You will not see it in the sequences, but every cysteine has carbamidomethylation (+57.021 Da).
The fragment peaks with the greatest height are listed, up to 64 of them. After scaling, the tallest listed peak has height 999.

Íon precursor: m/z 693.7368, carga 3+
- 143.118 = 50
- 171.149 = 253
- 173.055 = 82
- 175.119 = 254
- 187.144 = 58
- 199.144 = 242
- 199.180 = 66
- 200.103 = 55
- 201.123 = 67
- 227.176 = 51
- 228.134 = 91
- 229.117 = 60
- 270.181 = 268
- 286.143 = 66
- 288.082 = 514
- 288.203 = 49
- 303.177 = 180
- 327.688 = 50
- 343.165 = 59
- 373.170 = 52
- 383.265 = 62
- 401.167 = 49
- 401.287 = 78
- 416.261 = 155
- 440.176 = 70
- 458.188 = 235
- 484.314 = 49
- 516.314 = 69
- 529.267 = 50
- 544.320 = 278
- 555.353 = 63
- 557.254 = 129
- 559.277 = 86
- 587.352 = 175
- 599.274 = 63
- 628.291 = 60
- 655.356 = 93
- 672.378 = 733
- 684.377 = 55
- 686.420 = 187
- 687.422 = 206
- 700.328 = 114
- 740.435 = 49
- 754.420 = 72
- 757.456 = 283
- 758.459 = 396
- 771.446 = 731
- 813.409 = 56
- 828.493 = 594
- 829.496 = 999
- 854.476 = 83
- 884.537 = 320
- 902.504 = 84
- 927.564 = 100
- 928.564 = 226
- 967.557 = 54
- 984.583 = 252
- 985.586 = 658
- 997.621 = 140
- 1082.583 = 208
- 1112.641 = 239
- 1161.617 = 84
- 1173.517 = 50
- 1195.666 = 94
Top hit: VVALTAGQNLDLLVQQIQR
Conf.: confident
PTMs: none
Molecular formula: C91H159N27O28
Calculated monoisotopic mass: 2078.1848 Da
Explained intensity: 43%
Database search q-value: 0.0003
Fragment matches:
672.38 → y5
771.45 → y6
884.54 → y7
544.32 → y4
270.18 → b3
175.12 → y1
171.15 → a2
199.14 → b2
1112.64 → y9
1082.58 → b11
303.18 → y2
416.26 → y3
997.62 → y8
1195.67 → b12
655.36 → y5-17
228.13 → int(NL)
854.48 → b9
754.42 → y6-17
201.12 → int(LD-28)
199.18 → int(LL-28)
555.35 → b6
383.27 → b4
229.12 → int(LD)
967.56 → b10
227.18 → int(LL)
740.44 → b8
484.31 → b5
Probable co-eluting peptide: DGDLGVAAVADLLR (2+), giving b2 173.06, b3 288.08, y2 288.20, b4 401.17, y3 401.29, b5 458.19, y4 516.31, b6 557.25, y5 587.35, b7 628.29, y6 686.42, y7 757.46, y8 828.49, y9 927.56, y10 984.58

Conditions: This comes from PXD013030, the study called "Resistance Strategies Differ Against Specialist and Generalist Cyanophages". Cleaved with trypsin. How were the spectra acquired? On Q Exactive, using HCD.